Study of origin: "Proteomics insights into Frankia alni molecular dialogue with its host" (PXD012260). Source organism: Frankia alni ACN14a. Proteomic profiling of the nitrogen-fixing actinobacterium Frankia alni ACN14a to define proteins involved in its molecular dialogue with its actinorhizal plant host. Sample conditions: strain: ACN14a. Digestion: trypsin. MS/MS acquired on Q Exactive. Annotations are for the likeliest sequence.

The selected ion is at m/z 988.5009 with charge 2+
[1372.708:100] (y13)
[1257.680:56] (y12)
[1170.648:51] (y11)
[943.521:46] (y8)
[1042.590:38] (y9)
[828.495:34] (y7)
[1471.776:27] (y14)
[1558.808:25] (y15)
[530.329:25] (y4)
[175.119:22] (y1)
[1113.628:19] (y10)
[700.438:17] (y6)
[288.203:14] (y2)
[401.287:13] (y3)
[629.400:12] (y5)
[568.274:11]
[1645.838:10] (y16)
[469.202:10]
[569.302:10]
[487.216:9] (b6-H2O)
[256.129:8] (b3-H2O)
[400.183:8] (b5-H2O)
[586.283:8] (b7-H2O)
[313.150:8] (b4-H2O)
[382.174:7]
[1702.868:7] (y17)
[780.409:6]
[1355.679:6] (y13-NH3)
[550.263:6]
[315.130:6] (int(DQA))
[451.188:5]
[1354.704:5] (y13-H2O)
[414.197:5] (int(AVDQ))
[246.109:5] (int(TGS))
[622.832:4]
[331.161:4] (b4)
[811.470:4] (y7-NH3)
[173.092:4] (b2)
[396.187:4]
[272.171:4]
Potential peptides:
1. ATTGSSVDSGAVDQAVEIIR (99%)
PTMs: none
Calculated mass: 1974.9858 Da
Source protein: Protein translocase subunit SecD (secD, Q0RNU3)
Position in protein: 58-77